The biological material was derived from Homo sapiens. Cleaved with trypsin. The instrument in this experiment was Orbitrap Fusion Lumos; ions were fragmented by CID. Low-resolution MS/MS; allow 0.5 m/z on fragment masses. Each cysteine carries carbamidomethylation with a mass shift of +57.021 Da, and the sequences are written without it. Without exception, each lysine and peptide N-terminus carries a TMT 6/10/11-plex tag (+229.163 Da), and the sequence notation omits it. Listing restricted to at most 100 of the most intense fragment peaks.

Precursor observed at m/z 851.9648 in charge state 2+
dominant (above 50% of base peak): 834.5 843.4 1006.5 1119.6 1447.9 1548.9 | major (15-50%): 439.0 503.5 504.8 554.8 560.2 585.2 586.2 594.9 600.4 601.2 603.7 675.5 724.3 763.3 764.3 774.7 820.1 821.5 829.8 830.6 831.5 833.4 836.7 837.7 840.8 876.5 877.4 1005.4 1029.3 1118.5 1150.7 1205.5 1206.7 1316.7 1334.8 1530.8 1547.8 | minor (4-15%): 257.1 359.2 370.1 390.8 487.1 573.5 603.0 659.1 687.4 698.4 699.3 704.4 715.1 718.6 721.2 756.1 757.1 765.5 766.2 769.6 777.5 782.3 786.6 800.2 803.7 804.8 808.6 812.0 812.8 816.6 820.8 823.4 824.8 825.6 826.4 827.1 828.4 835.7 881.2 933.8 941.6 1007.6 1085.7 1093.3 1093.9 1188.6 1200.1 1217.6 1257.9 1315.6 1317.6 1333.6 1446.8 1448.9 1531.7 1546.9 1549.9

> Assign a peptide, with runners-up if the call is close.
EQLYLELSQLTH 99%

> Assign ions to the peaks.
mz,ion
257.1,y2
359.2,b1
370.1,y3
487.1,b2
585.2,y5
600.4,b3
698.4,y6
699.3,y6 iso1
763.3,b4
876.5,b5
1005.4,b6
1118.5,b7
1188.6,b8-NH3
1205.5,b8
1315.6,b9-H2O
1316.7,b9-NH3
1317.6,b9-NH3 iso1
1333.6,b9
1446.8,b10
1530.8,b11-NH3
1531.7,b11-NH3 iso1
1547.8,b11

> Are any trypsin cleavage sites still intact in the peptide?
The peptide contains none.

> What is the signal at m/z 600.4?
That peak, m/z 600.4, is b3: the first 3 residues (EQL), charge 1+.

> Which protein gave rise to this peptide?
Mucin-16 (MUC16, Q8WXI7), residues 13876 to 13887.